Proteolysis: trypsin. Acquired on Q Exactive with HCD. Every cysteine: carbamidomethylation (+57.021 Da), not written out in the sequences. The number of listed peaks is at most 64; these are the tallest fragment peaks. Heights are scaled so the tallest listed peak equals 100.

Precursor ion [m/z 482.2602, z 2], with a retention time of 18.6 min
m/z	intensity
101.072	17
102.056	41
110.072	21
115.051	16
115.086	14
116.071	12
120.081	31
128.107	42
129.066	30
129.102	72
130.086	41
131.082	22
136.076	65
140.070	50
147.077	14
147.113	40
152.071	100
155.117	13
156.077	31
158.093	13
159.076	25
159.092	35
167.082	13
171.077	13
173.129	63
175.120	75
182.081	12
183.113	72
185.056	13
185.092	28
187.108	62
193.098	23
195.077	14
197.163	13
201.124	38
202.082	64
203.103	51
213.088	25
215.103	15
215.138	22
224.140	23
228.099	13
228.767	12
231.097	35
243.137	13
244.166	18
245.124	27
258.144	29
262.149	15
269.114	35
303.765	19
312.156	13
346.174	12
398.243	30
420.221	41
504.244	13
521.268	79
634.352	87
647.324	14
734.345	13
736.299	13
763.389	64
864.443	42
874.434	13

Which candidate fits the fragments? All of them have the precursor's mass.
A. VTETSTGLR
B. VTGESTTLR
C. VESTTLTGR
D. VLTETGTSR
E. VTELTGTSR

Selected: E, VTELTGTSR. Matched b and y ion counts: 5 for A, 5 for B, 2 for C, 5 for D and 8 for E.

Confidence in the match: 99%
Identified fragments: 175.120 [y1 +R]; 262.149 [y2 +S]; 420.221 [y4 +GT]; 521.268 [y5 +T]; 634.352 [y6 +L]; 763.389 [y7 +E]; 864.443 [y8 +T]; 201.124 [b2 +VT]; 158.093 [y1-NH3]; 245.124 [y2-NH3]; 346.174 [y3-NH3]; 504.244 [y5-NH3]; 183.113 [b2-H2O]; 312.156 [b3-H2O]; 173.129 [a2]; 102.056 [Imm-E]